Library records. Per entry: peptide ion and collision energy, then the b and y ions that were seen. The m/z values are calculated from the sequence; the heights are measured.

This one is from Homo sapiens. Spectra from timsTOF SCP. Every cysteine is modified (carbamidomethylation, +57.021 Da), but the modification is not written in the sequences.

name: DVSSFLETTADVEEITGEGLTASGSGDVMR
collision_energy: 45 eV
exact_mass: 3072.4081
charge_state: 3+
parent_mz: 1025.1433
{302.135, 0.08} [b3+]
{306.159, 0.72} [y2+]
{389.167, 1.00} [b4+]
{405.228, 0.63} [y3+]
{490.727, 0.99} [y10++]
{520.255, 0.59} [y4+]
{536.235, 0.91} [b5+]
{575.780, 0.49} [y12++]
{577.276, 0.49} [y5+]
{640.301, 0.73} [y13++]
{649.319, 0.59} [b6+]
{664.308, 0.55} [y6+]
{721.330, 0.78} [y7+]
{778.362, 0.54} [b7+]
{808.362, 0.39} [y8+]
{879.399, 0.35} [y9+]
{879.409, 0.46} [b8+]
{980.447, 0.32} [y10+]
{980.457, 0.20} [b9+]
{1093.531, 0.39} [y11+]
{1150.552, 0.53} [y12+]
{1265.590, 0.38} [b12+]
{1336.616, 0.32} [y14+]
{1394.632, 0.29} [b13+]

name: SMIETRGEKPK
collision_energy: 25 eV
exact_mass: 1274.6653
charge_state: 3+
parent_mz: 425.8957
{219.080, 0.29} [b2+]
{244.166, 0.56} [y2+]
{332.164, 0.78} [b3+]
{408.240, 0.97} [y7++]
{472.762, 0.61} [y8++]
{529.304, 1.00} [y9++]
{594.824, 0.84} [y10++]
{815.473, 0.35} [y7+]

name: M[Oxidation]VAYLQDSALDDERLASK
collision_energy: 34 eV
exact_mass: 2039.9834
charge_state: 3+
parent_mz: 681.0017
{247.111, 0.68} [b2+]
{318.148, 0.55} [b3+]
{409.722, 0.69} [y7++]
{418.266, 0.28} [y4+]
{481.212, 0.41} [b4+]
{523.777, 0.89} [y9++]
{594.296, 0.55} [b5+]
{602.812, 1.00} [y11++]
{660.326, 0.59} [y12++]
{703.410, 0.30} [y6+]
{724.355, 0.57} [y13++]
{780.897, 0.82} [y14++]
{818.437, 0.29} [y7+]
{862.429, 0.78} [y15++]
{897.947, 1.00} [y16++]
{933.464, 0.34} [y8+]
{947.481, 0.62} [y17++]
{1046.548, 0.44} [y9+]
{1117.585, 0.51} [y10+]
{1204.617, 0.25} [y11+]